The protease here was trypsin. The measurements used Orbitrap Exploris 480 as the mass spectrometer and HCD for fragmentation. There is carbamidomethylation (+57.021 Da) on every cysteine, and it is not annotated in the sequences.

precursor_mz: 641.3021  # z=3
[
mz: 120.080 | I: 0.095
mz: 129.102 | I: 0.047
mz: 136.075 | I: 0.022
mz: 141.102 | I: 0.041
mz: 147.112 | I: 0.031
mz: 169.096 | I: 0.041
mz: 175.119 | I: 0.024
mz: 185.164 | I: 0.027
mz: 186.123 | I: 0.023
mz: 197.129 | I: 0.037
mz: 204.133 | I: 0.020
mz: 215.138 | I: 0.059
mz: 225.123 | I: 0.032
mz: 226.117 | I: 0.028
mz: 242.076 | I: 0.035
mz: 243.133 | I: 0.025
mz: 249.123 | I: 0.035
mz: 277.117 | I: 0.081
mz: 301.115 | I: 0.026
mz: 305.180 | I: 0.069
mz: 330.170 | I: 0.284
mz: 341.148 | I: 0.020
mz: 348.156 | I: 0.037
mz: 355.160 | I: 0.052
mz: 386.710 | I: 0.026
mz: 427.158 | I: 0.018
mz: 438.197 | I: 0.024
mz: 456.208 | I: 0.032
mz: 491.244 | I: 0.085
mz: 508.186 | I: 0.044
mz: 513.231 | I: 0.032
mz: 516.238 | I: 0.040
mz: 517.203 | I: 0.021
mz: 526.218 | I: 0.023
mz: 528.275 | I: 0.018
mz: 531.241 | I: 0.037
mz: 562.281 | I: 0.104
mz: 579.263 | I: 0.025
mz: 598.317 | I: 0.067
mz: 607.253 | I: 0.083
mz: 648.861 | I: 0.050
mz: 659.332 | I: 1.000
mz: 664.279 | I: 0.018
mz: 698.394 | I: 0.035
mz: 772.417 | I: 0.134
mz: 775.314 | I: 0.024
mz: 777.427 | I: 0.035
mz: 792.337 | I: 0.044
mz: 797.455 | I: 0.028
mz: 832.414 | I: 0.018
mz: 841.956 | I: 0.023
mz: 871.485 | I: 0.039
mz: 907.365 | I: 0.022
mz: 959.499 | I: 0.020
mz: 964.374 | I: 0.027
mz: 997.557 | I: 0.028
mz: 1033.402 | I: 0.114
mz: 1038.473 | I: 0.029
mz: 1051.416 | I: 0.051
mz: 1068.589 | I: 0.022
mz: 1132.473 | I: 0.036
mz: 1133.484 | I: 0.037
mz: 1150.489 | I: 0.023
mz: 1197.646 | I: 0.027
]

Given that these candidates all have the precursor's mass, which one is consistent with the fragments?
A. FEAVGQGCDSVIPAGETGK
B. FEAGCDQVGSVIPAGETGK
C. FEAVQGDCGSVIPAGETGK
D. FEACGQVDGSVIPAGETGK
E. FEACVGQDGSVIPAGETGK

Best fit: E

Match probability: 99%
Interpreted peaks:
m/z 120.080: imm. F
m/z 129.102: y(1)-H2O
m/z 141.102: int(PA-CO)
m/z 147.112: y(1)
m/z 169.096: int(PA)
m/z 186.123: y(2)-H2O
m/z 204.133: y(2)
m/z 226.117: int(PAG)
m/z 249.123: a(2)
m/z 277.117: b(2)
m/z 301.115: int(GQD)
m/z 305.180: y(3)
m/z 330.170: y(7)^2+
m/z 348.156: b(3)
m/z 355.160: int(PAGE)
m/z 386.710: y(8)^2+
m/z 456.208: int(PAGET)
m/z 491.244: y(5)
m/z 508.186: b(4)
m/z 513.231: int(PAGETG)
m/z 562.281: y(6)
m/z 607.253: b(5)
m/z 659.332: y(7)
m/z 664.279: b(6)
m/z 772.417: y(8)
m/z 775.314: b(7)-NH3
m/z 792.337: b(7)
m/z 871.485: y(9)
m/z 907.365: b(8)
m/z 964.374: b(9)
m/z 1033.402: b(10)-H2O
m/z 1051.416: b(10)
m/z 1132.473: b(11)-H2O
m/z 1133.484: b(11)-H2O isotope
m/z 1150.489: b(11)